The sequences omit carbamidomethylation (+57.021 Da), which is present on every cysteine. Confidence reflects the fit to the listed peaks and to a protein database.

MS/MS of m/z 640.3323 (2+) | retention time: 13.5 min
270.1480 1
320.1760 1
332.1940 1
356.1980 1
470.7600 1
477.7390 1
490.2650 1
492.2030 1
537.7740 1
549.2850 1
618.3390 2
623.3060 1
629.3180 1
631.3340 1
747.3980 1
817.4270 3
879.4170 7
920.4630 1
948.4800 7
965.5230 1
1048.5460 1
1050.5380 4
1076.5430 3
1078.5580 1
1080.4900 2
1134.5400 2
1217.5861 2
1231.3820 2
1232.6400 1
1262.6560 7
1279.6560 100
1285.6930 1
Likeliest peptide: YRAQVQAMQGK (prob. 0.90)
Formula: C54H90N18O16S; Calculated mass: 1278.6503 Da; Intensity explained: 12%; Bond coverage: 5 of 10; Taxon: Flavobacterium johnsoniae; Measured neutral mass: 1278.650 Da
Fragment annotation: [(320.18, "b2"), (332.19, "y3"), (618.34, "b5"), (631.33, "prec-H2O^2"), (817.43, "b7"), (948.48, "b8"), (1048.55, "a9"), (1076.54, "b9")]

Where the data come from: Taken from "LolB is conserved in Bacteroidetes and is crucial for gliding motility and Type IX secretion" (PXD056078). Sample organism: Flavobacterium johnsoniae. The enzyme used for digestion was trypsin. Acquisition instrument: timsTOF Pro.